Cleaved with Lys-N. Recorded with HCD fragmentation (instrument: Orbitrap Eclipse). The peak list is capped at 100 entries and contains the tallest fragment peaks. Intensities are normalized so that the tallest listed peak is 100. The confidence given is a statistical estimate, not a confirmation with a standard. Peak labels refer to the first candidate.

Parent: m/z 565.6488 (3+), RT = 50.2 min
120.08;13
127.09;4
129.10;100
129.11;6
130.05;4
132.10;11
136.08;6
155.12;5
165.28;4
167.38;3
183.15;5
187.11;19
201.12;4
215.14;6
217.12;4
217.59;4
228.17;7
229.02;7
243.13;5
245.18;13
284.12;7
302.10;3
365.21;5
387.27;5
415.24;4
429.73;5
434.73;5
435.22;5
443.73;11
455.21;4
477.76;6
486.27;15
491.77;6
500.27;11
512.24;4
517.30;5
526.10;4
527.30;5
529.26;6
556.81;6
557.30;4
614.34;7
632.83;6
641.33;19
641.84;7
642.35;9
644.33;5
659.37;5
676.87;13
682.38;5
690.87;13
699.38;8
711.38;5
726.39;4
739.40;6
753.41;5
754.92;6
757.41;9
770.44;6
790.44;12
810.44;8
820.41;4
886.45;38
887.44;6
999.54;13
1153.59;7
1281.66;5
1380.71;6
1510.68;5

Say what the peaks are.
{"187.11": "y2", "527.30": "y10^2+", "228.17": "b2", "529.26": "b5", "642.35": "b6", "770.44": "b7", "1281.66": "b12", "641.33": "b12^2+", "690.87": "b13^2+", "754.92": "b14^2+", "790.44": "b15^2+", "512.24": "b5-NH3", "753.41": "b7-NH3", "810.44": "b8-NH3", "632.83": "b12-NH3^2+", "284.12": "int. GPE", "302.10": "int. EGD", "455.21": "int. PEID"}

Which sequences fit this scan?
KVEGDLKGPEIDVKAP
Certainty: 99%

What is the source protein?
Neuroblast differentiation-associated protein AHNAK (AHNAK, Q09666), residues 1603 to 1618.